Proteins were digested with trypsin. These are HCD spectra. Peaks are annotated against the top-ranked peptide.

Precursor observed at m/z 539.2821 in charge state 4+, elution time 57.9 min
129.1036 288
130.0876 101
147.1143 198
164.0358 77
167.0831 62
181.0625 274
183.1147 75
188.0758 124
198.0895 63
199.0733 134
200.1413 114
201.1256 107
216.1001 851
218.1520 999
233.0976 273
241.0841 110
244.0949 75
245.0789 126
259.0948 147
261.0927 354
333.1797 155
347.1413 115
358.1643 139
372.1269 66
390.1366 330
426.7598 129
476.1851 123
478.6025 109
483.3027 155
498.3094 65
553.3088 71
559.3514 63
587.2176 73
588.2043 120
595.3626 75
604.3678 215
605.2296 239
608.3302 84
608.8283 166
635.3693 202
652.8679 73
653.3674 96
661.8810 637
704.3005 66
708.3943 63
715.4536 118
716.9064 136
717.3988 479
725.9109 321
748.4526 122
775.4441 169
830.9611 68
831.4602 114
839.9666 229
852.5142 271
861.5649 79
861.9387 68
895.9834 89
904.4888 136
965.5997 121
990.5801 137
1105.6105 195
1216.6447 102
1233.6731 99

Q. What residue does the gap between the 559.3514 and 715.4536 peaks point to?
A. Gap: 156.1022 | Match: arginine (R) | Residue mass: 156.1011

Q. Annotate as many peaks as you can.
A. 559.3514 [y5], 715.4536 [y6], 852.5142 [y7], 426.7598 [y7^2+], 965.5997 [y8], 483.3027 [y8^2+], 604.3678 [y10^2+], 661.8810 [y11^2+], 725.9109 [y12^2+], 775.4441 [y13^2+], 839.9666 [y14^2+], 904.4888 [y15^2+], 216.1001 [b2], 347.1413 [b3], 476.1851 [b4], 605.2296 [b5], 704.3005 [b6], 595.3626 [y10-H2O^2+], 652.8679 [y11-H2O^2+], 653.3674 [y11-NH3^2+], 716.9064 [y12-H2O^2+], 717.3988 [y12-NH3^2+], 830.9611 [y14-H2O^2+], 831.4602 [y14-NH3^2+], 895.9834 [y15-NH3^2+], 198.0895 [b2-H2O], 199.0733 [b2-NH3], 587.2176 [b5-H2O], 588.2043 [b5-NH3], 233.0976 [int ME-CO], 241.0841 [int EE-H2O], 244.0949 [int QD], 245.0789 [int DE], 259.0948 [int EE], 261.0927 [int ME], 358.1643 [int EEV], 390.1366 [int MEE]

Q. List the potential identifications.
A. SQMEEVQDELIHRLTIGR, probability 0.99